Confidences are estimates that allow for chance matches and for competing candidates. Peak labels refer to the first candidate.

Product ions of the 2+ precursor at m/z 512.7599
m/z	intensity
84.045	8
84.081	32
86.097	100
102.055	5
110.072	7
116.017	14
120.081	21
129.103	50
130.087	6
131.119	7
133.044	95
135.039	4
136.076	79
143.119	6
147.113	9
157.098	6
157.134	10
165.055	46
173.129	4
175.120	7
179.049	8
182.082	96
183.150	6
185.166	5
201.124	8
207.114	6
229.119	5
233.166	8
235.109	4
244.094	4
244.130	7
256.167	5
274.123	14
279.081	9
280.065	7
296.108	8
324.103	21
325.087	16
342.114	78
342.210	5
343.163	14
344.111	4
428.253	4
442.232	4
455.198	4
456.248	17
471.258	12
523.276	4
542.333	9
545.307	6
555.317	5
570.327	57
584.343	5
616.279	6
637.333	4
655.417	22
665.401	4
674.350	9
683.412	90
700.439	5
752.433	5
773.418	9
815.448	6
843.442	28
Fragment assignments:
182.082	y1 +Y
342.114	y2 +C[+57.0215]
455.198	y3 +L
471.258	b5
570.327	b6 +V
683.412	b7 +L
843.442	b8 +C[+57.0215]
324.103	y2-H2O
665.401	b7-H2O
542.333	a6
655.417	a7
815.448	a8
129.103	internal VG-CO
157.098	internal VG
201.124	internal EV-CO
229.119	internal EV
244.094	internal GGE
274.123	internal LC[+57.0215]
343.163	internal VGGE
84.045	E-H2O immonium
84.081	K-NH3 immonium
86.097	L/I immonium
102.055	E immonium
133.044	C(cam) immonium
136.076	Y immonium
Proposed peptide: KVGGEVLC[+57.0215]Y
Assignment confidence: 0.99
Modifications: carbamidomethylation on C8; Calculated monoisotopic mass: 1023.5059 Da; Share of listed intensity explained: 72%; Bond coverage: 4 of 8; Specificity: one end was not made by the enzyme

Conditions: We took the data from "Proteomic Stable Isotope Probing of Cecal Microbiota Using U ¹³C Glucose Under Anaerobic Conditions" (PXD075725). The sample: organism: mouse cecal microbiota; treatment: 100% U-13C glucose labelling; medium: deoxygenated M9 medium with 0.3 g/L sodium thioglycolate; setting: anaerobic incubation. Digestion protease: trypsin. Data were collected with HCD fragmentation on Orbitrap Fusion Lumos.